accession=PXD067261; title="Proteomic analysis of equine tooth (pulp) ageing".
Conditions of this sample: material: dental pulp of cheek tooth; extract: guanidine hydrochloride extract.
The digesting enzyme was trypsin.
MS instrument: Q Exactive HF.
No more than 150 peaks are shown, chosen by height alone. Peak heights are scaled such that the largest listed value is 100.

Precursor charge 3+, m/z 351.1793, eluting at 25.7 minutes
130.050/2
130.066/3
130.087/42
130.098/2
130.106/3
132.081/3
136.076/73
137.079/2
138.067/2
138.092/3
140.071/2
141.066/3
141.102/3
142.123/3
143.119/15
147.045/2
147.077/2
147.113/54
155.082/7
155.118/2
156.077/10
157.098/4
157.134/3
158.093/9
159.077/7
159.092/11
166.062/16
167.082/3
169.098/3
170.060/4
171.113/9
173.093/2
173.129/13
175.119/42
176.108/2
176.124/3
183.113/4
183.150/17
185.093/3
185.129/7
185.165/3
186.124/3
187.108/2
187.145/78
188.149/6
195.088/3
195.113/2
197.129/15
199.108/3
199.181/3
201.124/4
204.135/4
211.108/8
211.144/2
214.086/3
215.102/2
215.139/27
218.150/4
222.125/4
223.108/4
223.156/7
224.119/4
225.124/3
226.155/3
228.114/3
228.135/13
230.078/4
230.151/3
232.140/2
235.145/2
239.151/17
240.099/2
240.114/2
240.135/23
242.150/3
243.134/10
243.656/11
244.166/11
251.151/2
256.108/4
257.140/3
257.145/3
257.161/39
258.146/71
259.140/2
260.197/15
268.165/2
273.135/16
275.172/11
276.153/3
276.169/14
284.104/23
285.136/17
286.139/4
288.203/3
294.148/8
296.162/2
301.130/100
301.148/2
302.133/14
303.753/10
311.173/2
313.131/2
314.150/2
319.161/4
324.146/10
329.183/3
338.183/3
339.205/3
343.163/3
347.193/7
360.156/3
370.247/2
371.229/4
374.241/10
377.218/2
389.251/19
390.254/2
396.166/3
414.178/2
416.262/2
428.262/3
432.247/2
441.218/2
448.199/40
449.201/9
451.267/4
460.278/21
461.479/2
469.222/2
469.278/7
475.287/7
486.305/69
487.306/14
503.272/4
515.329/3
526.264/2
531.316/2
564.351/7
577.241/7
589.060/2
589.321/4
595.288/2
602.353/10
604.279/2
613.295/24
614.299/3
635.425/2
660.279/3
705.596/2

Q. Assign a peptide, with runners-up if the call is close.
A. YHFETVQK
Confidence: 0.99

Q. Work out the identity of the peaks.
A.
y1 147.113
y2 275.172
y2++ 138.092
y3 374.241
y4 475.287
b2 301.130
b3 448.199
b4 577.241
y1-NH3 130.087
y2-H2O 257.161
y2-NH3 258.146
b5-H2O 660.279
a2 273.135
p++ 526.264
int TVQ-H2O 311.173
int TVQ 329.183
int HFE-H2O 396.166
int HFE 414.178
immonium Y 136.076
immonium Y isotope 137.079
b2 isotope 302.133
b3 isotope 449.201